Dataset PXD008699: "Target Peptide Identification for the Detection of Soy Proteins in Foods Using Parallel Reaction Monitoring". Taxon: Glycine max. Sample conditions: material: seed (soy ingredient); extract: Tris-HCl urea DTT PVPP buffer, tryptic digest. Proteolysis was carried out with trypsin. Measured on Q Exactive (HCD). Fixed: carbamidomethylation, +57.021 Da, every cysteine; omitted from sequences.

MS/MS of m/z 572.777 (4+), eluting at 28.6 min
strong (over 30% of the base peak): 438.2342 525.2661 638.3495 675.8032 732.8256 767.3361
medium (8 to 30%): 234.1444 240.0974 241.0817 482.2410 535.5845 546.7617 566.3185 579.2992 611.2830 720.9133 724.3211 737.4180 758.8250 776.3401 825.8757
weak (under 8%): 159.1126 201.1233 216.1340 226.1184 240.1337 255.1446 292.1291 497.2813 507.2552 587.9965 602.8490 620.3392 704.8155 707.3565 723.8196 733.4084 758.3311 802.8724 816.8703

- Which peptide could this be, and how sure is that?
  KQGQHQQQEEEGGSVLSGFSK
Confidence in the match: confident
Not ruled out: none

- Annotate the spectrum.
  234.1444 is y2, 438.2342 is y4, 525.2661 is y5, 638.3495 is y6, 737.4180 is y7, 579.2992 is b5, 707.3565 is b6, 482.2410 is b8++, 546.7617 is b9++, 611.2830 is b10++, 675.8032 is b11++, 732.8256 is b13++, 776.3401 is b14++, 825.8757 is b15++, 216.1340 is y2-H2O, 507.2552 is y5-H2O, 620.3392 is y6-H2O, 240.1337 is b2-NH3, 723.8196 is b13-H2O++, 767.3361 is b14-H2O++, 816.8703 is b15-H2O++, 201.1233 is int(LS), 292.1291 is int(SGF)